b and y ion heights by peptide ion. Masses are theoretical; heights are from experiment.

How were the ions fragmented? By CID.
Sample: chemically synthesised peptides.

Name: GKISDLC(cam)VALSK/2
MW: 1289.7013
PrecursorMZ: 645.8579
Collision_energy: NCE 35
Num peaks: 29
186.124 8 b_2
234.145 10 y_2
299.208 20 b_3
339.186 18 y_6++
347.229 9 y_3
386.240 9 b_4
395.728 1 y_7++
418.266 18 y_4
437.229 2 b_8++
453.242 2 y_8++
472.747 4 b_9++
496.758 5 y_9++
501.267 23 b_5
517.334 12 y_5
529.289 7 b_10++
553.300 9 y_10++
572.805 5 b_11++
614.351 19 b_6
617.347 21 y_11++
677.365 25 y_6
774.381 8 b_7
790.449 44 y_7
873.450 10 b_8
905.476 28 y_8
944.487 12 b_9
992.508 100 y_9
1057.571 23 b_10
1105.592 78 y_10
1144.603 10 b_11

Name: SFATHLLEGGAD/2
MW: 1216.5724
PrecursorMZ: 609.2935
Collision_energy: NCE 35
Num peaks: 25
205.082 5 y_2
235.108 3 b_2
262.103 3 y_3
319.125 15 y_4
407.193 2 b_4
448.167 25 y_5
450.235 3 b_8++
456.725 2 y_9++
478.745 9 b_9++
492.243 11 y_10++
507.256 14 b_10++
542.775 100 b_11++
544.251 6 b_5
561.251 10 y_6
565.777 11 y_11++
657.336 6 b_6
674.336 3 y_7
770.420 39 b_7
811.394 5 y_8
899.462 46 b_8
912.442 4 y_9
956.484 11 b_9
983.479 13 y_10
1013.505 13 b_10
1084.542 4 b_11

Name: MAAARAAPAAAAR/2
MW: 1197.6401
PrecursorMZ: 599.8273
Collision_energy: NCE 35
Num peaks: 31
175.119 11 y_1
203.085 7 b_2
246.156 3 y_2
274.122 18 b_3
317.193 6 y_3
345.159 6 b_4
370.697 5 b_8++
388.230 5 y_4
406.216 14 b_9++
427.751 11 y_9++
441.734 20 b_10++
459.267 7 y_5
463.270 9 y_10++
477.253 10 b_11++
498.789 8 y_11++
501.260 27 b_5
512.771 6 b_12++
534.307 6 y_12++
556.320 91 y_6
572.297 14 b_6
627.357 47 y_7
643.334 29 b_7
698.394 100 y_8
740.387 2 b_8
811.424 19 b_9
854.495 8 y_9
882.461 33 b_10
925.533 8 y_10
953.499 34 b_11
996.570 25 y_11
1024.536 53 b_12

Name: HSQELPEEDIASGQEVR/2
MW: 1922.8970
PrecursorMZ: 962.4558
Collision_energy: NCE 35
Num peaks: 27
353.157 2 b_3
403.230 1 y_3
482.199 7 b_4
588.310 5 y_5
595.283 25 b_5
675.342 8 y_6
746.379 10 y_7
821.379 3 b_7
850.410 2 y_15++
859.463 19 y_8
893.926 2 y_16++
950.421 3 b_8
974.490 7 y_9
1065.448 10 b_9
1103.533 7 y_10
1178.532 5 b_10
1232.575 3 y_11
1249.570 5 b_11
1329.628 100 y_12
1336.602 3 b_12
1442.712 13 y_13
1521.682 1 b_14
1571.755 8 y_14
1650.724 3 b_15
1699.813 6 y_15
1749.793 2 b_16
1786.845 2 y_16

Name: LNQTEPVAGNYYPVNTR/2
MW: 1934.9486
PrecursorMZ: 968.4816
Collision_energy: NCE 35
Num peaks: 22
356.193 1 b_3
390.210 2 y_3
457.241 1 b_4
586.331 54 y_5
740.365 1 y_13++
749.394 15 y_6
782.404 5 b_7
853.441 6 b_8
854.918 5 y_15++
910.463 2 b_9
911.940 1 y_16++
912.457 5 y_7
1024.506 2 b_10
1026.500 3 y_8
1083.522 19 y_9
1154.559 16 y_10
1187.569 7 b_11
1350.632 100 b_12
1479.723 7 y_13
1546.754 3 b_14
1580.770 4 y_14
1660.797 1 b_15

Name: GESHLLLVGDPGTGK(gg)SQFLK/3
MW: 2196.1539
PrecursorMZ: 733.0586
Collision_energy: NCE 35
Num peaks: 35
407.265 2 y_3
411.162 2 b_4
432.751 2 y_6++
461.261 2 y_7++
511.269 3 b_10++
524.246 6 b_5
540.296 1 y_9++
559.796 4 b_11++
588.822 100 y_10++
622.356 6 y_5
637.330 7 b_6
638.830 4 b_13++
646.336 6 y_11++
667.341 2 b_14++
674.846 10 y_12++
724.381 6 y_13++
750.414 8 b_7
780.923 6 y_14++
788.410 3 b_15++
837.465 8 y_15++
849.483 15 b_8
864.494 3 y_6
894.007 4 y_16++
895.955 2 b_17++
906.504 4 b_9
921.515 6 y_7
962.536 2 y_17++
969.489 3 b_18++
1006.052 2 y_18++
1021.531 40 b_10
1022.563 18 y_8
1026.031 6 b_19++
1079.584 3 y_9
1175.605 1 b_12
1176.637 4 y_10

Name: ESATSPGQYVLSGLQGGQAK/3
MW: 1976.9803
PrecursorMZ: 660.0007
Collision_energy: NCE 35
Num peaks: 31
218.150 13 y_2
288.119 3 b_3
294.659 3 y_6++
346.208 10 y_3
351.201 3 y_7++
379.711 4 y_8++
403.230 24 y_4
423.227 22 y_9++
460.251 100 y_5
476.199 12 b_5
479.769 31 y_10++
529.304 9 y_11++
573.251 9 b_6
588.310 73 y_6
630.273 52 b_7
674.865 3 y_13++
701.394 37 y_7
703.375 6 y_14++
751.902 34 y_15++
758.416 73 y_8
795.418 6 y_16++
845.448 64 y_9
881.460 37 y_18++
921.395 30 b_9
924.976 25 y_19++
958.532 28 y_10
1020.463 6 b_10
1057.600 4 y_11
1133.547 4 b_11
1220.663 3 y_12
1277.601 1 b_13

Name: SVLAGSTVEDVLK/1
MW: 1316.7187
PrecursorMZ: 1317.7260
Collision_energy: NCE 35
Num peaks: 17
428.250 4 b_5
474.292 34 y_4
515.282 6 b_6
603.335 61 y_5
616.330 8 b_7
702.403 38 y_6
715.398 19 b_8
803.451 34 y_7
844.441 18 b_9
890.483 32 y_8
947.504 86 y_9
959.468 77 b_10
1018.542 87 y_10
1058.536 43 b_11
1131.626 100 y_11
1171.620 22 b_12
1230.694 7 y_12

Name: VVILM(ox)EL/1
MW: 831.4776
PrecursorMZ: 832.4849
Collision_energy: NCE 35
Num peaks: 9
261.145 7 y_2
312.228 6 b_3
408.180 36 y_3
425.312 8 b_4
521.264 41 y_4
572.348 51 b_5
634.348 44 y_5
701.390 100 b_6
733.416 1 y_6

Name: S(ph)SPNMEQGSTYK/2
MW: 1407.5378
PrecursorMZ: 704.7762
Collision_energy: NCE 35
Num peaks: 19
310.176 4 y_2
411.224 7 y_3
466.133 2 b_4
472.213 2 y_8++
498.256 8 y_4
529.235 2 y_9++
555.277 20 y_5
577.761 100 y_10++
597.174 10 b_5
621.277 4 y_11++
683.336 18 y_6
726.216 2 b_6
812.378 16 y_7
854.275 3 b_7
943.419 5 y_8
998.328 1 b_9
1057.462 8 y_9
1154.515 2 y_10
1262.439 2 b_11

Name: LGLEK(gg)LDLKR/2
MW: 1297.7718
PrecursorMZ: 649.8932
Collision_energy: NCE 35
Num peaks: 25
284.197 4 b_3
303.214 12 y_2
322.708 1 y_5++
328.192 2 b_5++
384.734 4 b_6++
413.239 9 b_4
416.298 64 y_3
442.248 4 b_7++
443.777 16 y_6++
498.790 1 b_8++
508.298 28 y_7++
531.325 43 y_4
562.837 2 b_9++
564.840 68 y_8++
593.351 100 y_9++
644.409 22 y_5
655.377 7 b_5
768.461 18 b_6
883.488 28 b_7
886.547 41 y_6
996.572 15 b_8
1015.589 17 y_7
1124.667 11 b_9
1128.674 5 y_8
1185.695 2 y_9

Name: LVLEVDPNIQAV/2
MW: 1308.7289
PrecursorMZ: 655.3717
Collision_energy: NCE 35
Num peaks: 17
189.123 2 y_2
213.160 3 b_2
317.182 11 y_3
326.244 3 b_3
430.266 3 y_4
455.286 6 b_4
544.309 3 y_5
554.355 89 b_5
641.362 33 y_6
669.382 21 b_6
756.389 100 y_7
855.457 22 y_8
880.477 10 b_8
984.500 6 y_9
993.562 17 b_9
1121.620 27 b_10
1192.657 5 b_11

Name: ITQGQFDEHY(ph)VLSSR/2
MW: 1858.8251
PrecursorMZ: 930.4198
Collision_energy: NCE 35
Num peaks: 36
262.151 3 y_2
343.198 1 b_3
349.183 26 y_3
400.219 3 b_4
462.267 42 y_4
471.216 5 y_7++
528.278 14 b_5
528.741 5 b_9++
535.737 2 y_8++
561.336 40 y_5
593.250 4 y_9++
650.256 1 b_10++
666.785 12 y_10++
675.346 10 b_6
730.814 3 y_11++
756.332 11 b_12++
759.325 90 y_12++
790.373 26 b_7
799.848 8 b_13++
804.365 51 y_6
823.354 12 y_13++
843.364 9 b_14++
873.878 100 y_14++
919.416 7 b_8
941.424 42 y_7
1056.474 31 b_9
1070.467 15 y_8
1185.494 75 y_9
1299.504 32 b_10
1332.562 76 y_10
1398.573 34 b_11
1460.621 2 y_11
1511.657 40 b_12
1517.642 27 y_12
1598.689 10 b_13
1685.721 4 b_14

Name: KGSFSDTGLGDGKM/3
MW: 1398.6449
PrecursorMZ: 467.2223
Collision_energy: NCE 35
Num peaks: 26
150.058 7 y_1
186.124 2 b_2
225.604 1 y_4++
254.132 9 b_5++
310.657 11 y_6++
335.175 10 y_3
339.168 8 y_7++
362.169 4 b_7++
389.692 3 y_8++
390.680 5 b_8++
420.224 1 b_4
447.205 62 y_9++
450.202 20 y_4
475.733 10 b_10++
507.223 100 y_5
533.246 9 b_11++
561.757 1 b_12++
607.772 1 y_12++
620.307 8 y_6
622.283 3 b_6
625.804 60 b_13++
636.282 2 y_13++
677.329 3 y_7
723.331 4 b_7
780.352 27 b_8
893.436 7 b_9